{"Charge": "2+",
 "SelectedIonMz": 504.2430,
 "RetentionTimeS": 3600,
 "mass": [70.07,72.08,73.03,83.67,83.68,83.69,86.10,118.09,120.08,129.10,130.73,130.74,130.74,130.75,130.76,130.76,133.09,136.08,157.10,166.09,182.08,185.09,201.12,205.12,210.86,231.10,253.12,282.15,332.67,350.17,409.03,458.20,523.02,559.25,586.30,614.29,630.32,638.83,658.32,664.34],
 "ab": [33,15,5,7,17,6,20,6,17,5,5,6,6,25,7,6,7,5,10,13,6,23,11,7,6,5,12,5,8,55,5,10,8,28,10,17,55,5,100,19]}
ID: REGDTVPSF 0.99
Mods: none | Calculated monoisotopic mass: 1006.4720 Da | Error: -0.5 ppm | Share of listed intensity explained: 62% | Protein: Rho GTPase-activating protein 9 (ARHGAP9, Q9BRR9) | Organism: Homo sapiens
What each peak is: 166.09: y1+ +F, 253.12: y2+ +S, 350.17: y3+ +P, 458.20: b4+, 559.25: b5+ +T, 658.32: b6+ +V, 630.32: a6+, 157.10: int(PS-CO), 185.09: int(PS), 201.12: int(TV), 70.07: imm(P), 72.08: imm(V), 120.08: imm(F)

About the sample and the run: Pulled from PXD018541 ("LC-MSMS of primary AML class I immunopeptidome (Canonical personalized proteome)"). The sample originates from Homo sapiens. The sample: material: xenograft tumor from NSG mouse; clinical group: acute myeloid leukemia; extract: MHC class I peptides. Proteolytic digestion was not part of the sample preparation. Measurements were performed with Q Exactive HF as the instrument.